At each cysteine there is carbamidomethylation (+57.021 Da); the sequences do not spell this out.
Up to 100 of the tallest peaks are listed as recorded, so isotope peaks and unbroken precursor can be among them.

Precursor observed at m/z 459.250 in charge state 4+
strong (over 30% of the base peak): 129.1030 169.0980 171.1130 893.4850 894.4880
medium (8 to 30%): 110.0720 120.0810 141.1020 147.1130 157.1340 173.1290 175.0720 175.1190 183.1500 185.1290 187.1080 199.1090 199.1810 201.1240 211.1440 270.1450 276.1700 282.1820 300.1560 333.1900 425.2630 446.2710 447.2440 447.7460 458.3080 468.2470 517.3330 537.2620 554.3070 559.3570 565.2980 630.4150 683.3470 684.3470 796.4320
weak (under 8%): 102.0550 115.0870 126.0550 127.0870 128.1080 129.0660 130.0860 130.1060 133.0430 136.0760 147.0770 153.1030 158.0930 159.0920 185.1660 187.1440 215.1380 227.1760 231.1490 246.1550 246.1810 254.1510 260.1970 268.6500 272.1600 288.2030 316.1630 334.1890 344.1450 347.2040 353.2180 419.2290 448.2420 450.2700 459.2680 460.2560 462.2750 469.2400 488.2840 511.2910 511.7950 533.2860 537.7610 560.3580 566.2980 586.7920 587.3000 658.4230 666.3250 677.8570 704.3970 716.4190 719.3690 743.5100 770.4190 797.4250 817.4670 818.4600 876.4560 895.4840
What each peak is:
* 175.1190 = y_1
* 288.2030 = y_2
* 425.2630 = y_3
* 554.3070 = y_4
* 683.3470 = y_5
* 796.4320 = y_6
* 893.4850 = y_7
* 447.2440 = y_7^2+
* 511.2910 = y_8^2+
* 677.8570 = y_11^2+
* 818.4600 = y_14^2+
* 199.1090 = b_2
* 158.0930 = y_1-NH3
* 268.6500 = y_4-H2O^2+
* 666.3250 = y_5-NH3
* 876.4560 = y_7-NH3
* 462.2750 = b_5-H2O
* 171.1130 = a_2
* 282.1820 = PAL internal
* 300.1560 = LAD internal
* 353.2180 = PALA internal
* 450.2700 = PPALA internal
* 468.2470 = PALAD internal
* 565.2980 = PPALAD internal
* 719.3690 = PLEEHL internal
* 102.0550 = E immonium
* 110.0720 = H immonium
* 120.0810 = F immonium
* 447.7460 = y_7^2+ isotope
* 511.7950 = y_8^2+ isotope
* 566.2980 = PPALAD internal isotope
* 684.3470 = y_5 isotope
* 894.4880 = y_7 isotope
* 895.4840 = y_7 2nd isotope
Peptide call: TPPALADFKPLEEHLR
Certainty: near certain, 99%
Alternatives: none found
Chemical formula: C84H132N22O24; Calculated mass: 1832.9785 Da; Bond coverage: 10 of 15; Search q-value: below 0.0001; Protein's organism: Neurospora crassa; Order not shown by the fragments: T1-P2, P3-L5, A6-F8

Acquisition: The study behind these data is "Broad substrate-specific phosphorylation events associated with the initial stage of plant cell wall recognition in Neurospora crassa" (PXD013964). The sample was prepared from Neurospora crassa. Conditions of this sample: strain: FGSC 2489; genotype: wild type; medium: Vogel's salts, pre-grown on 2% sucrose; treatment: D-galacturonic acid + L-rhamnose; dose: 1 mM each; time: 2 minute. The peptides result from digestion with trypsin. The instrument in this experiment was Q Exactive.